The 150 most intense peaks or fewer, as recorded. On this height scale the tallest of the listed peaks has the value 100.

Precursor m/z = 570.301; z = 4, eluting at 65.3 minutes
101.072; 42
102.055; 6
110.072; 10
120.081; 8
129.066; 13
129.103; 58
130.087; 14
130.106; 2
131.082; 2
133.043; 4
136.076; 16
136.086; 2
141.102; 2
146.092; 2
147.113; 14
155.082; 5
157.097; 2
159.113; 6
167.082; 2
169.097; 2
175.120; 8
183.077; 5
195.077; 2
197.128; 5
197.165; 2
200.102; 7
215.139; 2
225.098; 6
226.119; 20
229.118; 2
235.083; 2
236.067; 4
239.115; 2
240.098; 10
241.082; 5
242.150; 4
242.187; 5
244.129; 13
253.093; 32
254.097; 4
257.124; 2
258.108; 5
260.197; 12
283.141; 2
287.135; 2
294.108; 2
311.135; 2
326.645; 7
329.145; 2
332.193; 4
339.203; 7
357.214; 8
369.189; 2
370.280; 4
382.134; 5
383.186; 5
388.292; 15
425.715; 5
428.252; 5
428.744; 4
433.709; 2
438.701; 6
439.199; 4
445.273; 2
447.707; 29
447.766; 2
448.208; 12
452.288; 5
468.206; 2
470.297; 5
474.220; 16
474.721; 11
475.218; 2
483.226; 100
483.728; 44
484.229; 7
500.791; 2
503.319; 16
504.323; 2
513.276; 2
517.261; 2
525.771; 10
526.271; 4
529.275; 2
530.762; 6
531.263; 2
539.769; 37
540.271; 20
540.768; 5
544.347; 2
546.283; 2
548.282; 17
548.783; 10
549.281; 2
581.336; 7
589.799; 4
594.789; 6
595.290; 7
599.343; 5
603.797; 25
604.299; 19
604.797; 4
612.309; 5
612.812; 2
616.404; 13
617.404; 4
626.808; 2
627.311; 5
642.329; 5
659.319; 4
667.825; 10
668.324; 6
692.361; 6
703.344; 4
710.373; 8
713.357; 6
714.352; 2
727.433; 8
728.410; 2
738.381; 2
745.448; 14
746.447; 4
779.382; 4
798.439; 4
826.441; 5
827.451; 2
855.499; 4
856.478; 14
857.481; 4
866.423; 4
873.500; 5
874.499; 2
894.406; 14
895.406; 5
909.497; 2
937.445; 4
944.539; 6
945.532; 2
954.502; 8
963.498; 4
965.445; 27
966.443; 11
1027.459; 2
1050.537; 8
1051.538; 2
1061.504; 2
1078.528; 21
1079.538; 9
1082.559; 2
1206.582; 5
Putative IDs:
#1 DHENRLEALQQAQEIDKLK - confident
Modifications: none
Calculated monoisotopic mass: 2277.1713 Da
Intensity explained: 74%
Bonds covered: 16 of 18
Source protein: Ribosome quality control complex subunit NEMF (NEMF, O60524)
Position in protein: 329-347
Protein's organism: Homo sapiens
Ions assigned: 483.226 (b8++) | 129.103 (y1-H2O) | 483.728 (b8++ isotope) | 101.072 (imm(Q)) | 539.769 (b9++) | 253.093 (b2) | 447.707 (b7++) | 965.445 (b8) | 603.797 (b10++) | 1078.528 (b9) | 540.271 (b9++ isotope) | 604.299 (b10++ isotope) | 474.220 (b8-H2O++) | 503.319 (y4) | 388.292 (y3) | 147.113 (y1) | 130.087 (y1-NH3) | 894.406 (b7) | 856.478 (y7-NH3) | 745.448 (y6) | 244.129 (int. DK) | 616.404 (y5) | 260.197 (y2) | 448.208 (b7++ isotope) | 474.721 (b8-H2O++ isotope) | 966.443 (b8 isotope) | 667.825 (b11++) | 240.098 (int. QE-H2O) | 110.072 (imm(H)) | 1079.538 (b9 isotope) | 357.214 (int. IDK) | 727.433 (y6-H2O) | 1050.537 (a9) | 326.645 (b5++) | 595.290 (b10-NH3++) | 484.229 (b8++ 2nd isotope) | 200.102 (int. QA) | 225.098 (a2) | 438.701 (b7-H2O++) | 530.762 (b9-H2O++) | 594.789 (b10-H2O++) | 668.324 (b11++ isotope) | 102.055 (imm(E)) | 944.539 (y8) | 873.500 (y7) | 540.768 (b9++ 2nd isotope) | 242.187 (y2-H2O) | 895.406 (b7 isotope) | 428.252 (y7-H2O++) | 1206.582 (b10) | 470.297 (int. IDKL) | 383.186 (b6++) | 382.134 (b3) | 258.108 (int. QE) | 857.481 (y7-NH3 isotope) | 439.199 (b7-H2O++ isotope) | 428.744 (y7-NH3++) | 254.097 (b2 isotope) | 617.404 (y5 isotope) | 746.447 (y6 isotope) | 242.150 (int. LQ) | 937.445 (b16-NH3++) | 703.344 (b12++) | 604.797 (b10++ 2nd isotope) | 855.499 (y7-H2O) | 370.280 (y3-H2O) | 659.319 (b11-NH3++) | 531.263 (b9-H2O++ isotope) | 311.135 (int. AQE-H2O) | 229.118 (int. ID) | 329.145 (int. AQE) | 235.083 (b2-H2O) | 504.323 (y4 isotope) | 513.276 (int. ENRL) | 1051.538 (a9 isotope) | 130.106 (y1-H2O isotope) | 874.499 (y7 isotope) | 257.124 (int. QQ) | 1061.504 (b9-NH3)

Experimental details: organism=Homo sapiens. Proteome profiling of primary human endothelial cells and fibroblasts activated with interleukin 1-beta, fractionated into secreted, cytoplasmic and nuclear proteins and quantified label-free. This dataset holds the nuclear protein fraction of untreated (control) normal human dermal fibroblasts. The sample: material: primary fibroblasts; treatment: untreated control; extract: nuclear protein fraction; method: LC-MS/MS Q Exactive, data-dependent, label-free. Digestion enzyme: trypsin. The peptide ions were fragmented by HCD.